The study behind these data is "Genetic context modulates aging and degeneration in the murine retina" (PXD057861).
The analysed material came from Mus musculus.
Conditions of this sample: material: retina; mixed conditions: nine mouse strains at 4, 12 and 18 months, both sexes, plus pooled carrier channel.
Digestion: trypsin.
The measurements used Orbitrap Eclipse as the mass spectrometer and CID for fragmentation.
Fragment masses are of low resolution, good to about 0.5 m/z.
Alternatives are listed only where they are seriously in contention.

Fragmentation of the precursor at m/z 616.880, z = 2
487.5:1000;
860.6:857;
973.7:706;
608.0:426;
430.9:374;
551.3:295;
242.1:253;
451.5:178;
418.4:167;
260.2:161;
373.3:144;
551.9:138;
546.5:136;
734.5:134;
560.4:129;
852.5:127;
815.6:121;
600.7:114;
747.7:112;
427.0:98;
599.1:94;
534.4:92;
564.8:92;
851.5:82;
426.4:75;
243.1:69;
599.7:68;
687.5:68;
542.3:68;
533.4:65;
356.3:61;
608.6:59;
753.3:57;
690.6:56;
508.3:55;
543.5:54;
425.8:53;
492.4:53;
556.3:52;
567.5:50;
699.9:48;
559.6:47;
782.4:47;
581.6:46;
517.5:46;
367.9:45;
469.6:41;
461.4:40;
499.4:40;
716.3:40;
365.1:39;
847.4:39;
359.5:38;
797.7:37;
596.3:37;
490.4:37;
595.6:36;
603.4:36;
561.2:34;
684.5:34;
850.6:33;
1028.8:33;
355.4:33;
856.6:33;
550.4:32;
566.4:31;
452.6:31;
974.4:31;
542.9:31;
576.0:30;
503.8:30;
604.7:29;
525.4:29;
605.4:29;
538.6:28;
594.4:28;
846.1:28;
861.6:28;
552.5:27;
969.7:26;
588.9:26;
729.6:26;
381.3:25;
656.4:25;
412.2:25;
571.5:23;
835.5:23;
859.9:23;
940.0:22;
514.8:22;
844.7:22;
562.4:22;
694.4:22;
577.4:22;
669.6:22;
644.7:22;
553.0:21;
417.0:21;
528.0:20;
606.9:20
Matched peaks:
242.1	y2-H2O+
260.2	y2+
373.3	y3+
418.4	b1+
546.5	b2+
603.4	b3+
608.0	precursor-H2O++
687.5	y7+
690.6	b4+
747.7	b5+
815.6	y8+
860.6	b6+
861.6	b6+ isotope
973.7	b7+
Candidate sequences:
- [TMTpro]-IQGSGILQL, very high
Chemical formula: C49[13C]7H98N12[15N]2O16
Calculated monoisotopic mass: 1231.7461 Da
Explained intensity: 37%
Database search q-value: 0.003